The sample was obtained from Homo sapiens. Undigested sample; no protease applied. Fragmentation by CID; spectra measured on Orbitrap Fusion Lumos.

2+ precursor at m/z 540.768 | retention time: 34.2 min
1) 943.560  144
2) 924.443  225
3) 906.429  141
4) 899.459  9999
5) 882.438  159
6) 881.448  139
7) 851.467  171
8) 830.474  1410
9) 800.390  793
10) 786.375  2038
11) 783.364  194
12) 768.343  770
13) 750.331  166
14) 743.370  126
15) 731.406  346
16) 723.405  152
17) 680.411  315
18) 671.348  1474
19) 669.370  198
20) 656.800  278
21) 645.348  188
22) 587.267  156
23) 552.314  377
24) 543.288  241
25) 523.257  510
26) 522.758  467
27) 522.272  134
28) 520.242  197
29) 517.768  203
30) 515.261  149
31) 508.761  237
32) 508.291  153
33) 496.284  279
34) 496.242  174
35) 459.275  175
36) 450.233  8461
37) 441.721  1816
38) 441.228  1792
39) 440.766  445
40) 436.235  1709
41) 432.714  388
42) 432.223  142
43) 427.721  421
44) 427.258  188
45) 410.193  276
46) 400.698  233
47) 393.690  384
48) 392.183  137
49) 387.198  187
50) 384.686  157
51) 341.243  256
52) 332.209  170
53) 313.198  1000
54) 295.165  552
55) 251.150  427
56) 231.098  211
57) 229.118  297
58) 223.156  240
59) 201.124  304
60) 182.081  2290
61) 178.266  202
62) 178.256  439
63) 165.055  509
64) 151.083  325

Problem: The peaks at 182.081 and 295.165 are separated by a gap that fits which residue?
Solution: Peak-to-peak difference 113.084; matches leucine or isoleucine (L/I), residue mass 113.084.

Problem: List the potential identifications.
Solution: GVRTEQDLY (very strong, 99%)

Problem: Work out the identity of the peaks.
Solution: 182.08 [y1], 201.12 [internal DL-CO], 229.12 [internal DL], 231.10 [internal TE], 295.17 [y2], 313.20 [b3], 384.69 [b7-H2O²⁺], 387.20 [internal RTE], 392.18 [y3-H2O], 393.69 [b7²⁺], 410.19 [y3], 441.23 [b8-H2O²⁺], 441.72 [b8-NH3²⁺], 450.23 [b8²⁺], 515.26 [internal RTEQ], 520.24 [y4-H2O], 543.29 [b5], 671.35 [b6], 750.33 [y6-H2O], 768.34 [y6], 786.38 [b7], 881.45 [b8-H2O], 882.44 [b8-NH3], 899.46 [b8], 906.43 [y7-H2O], 924.44 [y7]

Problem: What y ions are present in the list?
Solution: y1, y2, y3, y6 and y7.